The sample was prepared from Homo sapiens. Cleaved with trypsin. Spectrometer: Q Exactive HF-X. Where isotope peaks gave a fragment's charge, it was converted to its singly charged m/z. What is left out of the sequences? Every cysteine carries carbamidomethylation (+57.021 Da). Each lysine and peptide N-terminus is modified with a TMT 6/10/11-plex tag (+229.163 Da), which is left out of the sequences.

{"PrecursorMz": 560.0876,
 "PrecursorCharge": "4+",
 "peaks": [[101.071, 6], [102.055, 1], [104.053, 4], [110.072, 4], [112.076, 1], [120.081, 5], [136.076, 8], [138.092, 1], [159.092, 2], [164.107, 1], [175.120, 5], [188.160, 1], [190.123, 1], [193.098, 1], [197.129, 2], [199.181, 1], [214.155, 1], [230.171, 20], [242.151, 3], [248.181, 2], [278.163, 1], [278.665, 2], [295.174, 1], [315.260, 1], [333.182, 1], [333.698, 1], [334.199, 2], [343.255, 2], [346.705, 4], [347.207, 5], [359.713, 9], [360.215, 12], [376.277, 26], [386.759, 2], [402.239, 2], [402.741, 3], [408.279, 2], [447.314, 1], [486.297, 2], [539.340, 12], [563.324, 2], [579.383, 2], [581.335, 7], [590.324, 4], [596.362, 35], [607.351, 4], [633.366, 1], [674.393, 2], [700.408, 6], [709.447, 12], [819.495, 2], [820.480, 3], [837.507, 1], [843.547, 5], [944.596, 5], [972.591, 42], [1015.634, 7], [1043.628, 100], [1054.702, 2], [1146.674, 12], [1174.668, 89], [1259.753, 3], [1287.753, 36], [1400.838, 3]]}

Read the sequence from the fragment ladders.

The neutral mass of the precursor (m/z 560.0876, 4+) is 2236.321 Da.

y ions in order from the C-terminus, measured from water plus a proton (19.018):
y1 376.277: +357.259 = K(+229.16)
y2 539.340: +163.063 = Y
y3 596.362: +57.022 = G
y4 709.447: +113.085 = L/I
y5 837.507: +128.060 = Q
From: last y ion; to: whole peptide (MH+); difference: 1399.82 = a stretch of undetermined residues

b series, reading in from the N-terminus, initial value a proton (1.007):
b ion 843.547: +842.540 = a stretch of undetermined residues
b ion 972.591: +129.044 = E
b ion 1043.628: +71.037 = A
b ion 1174.668: +131.040 = M
b ion 1287.753: +113.085 = L/I
b ion 1400.838: +113.085 = L/I

That gives (842.540 Da)EAMLLQLGYK; these steps do not settle the rest. Each L may be isoleucine.

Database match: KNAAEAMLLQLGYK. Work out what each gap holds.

842.540 Da is [TMT6plex]-K[TMT6plex]NAA, whose residues add up to 842.538.
Whole peptide: calculated 2236.322 Da, measured 2236.321.

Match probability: 99%
Peak annotations:
| m/z | ion |
|---|---|
| 101.07 | imm. Q |
| 102.06 | imm. E |
| 104.05 | imm. M |
| 136.08 | imm. Y |
| 214.16 | internal LQ-CO |
| 230.17 | tag ion |
| 242.15 | internal LQ |
| 376.28 | y1 |
| 386.76 | b3++ |
| 539.34 | y2 |
| 596.36 | y3 |
| 709.45 | y4 |
| 820.48 | y5-NH3 |
| 837.51 | y5 |
| 843.55 | b4 |
| 944.60 | a5 |
| 972.59 | b5 |
| 1015.63 | a6 |
| 1043.63 | b6 |
| 1146.67 | a7 |
| 1174.67 | b7 |
| 1259.75 | a8 |
| 1287.75 | b8 |
| 1400.84 | b9 |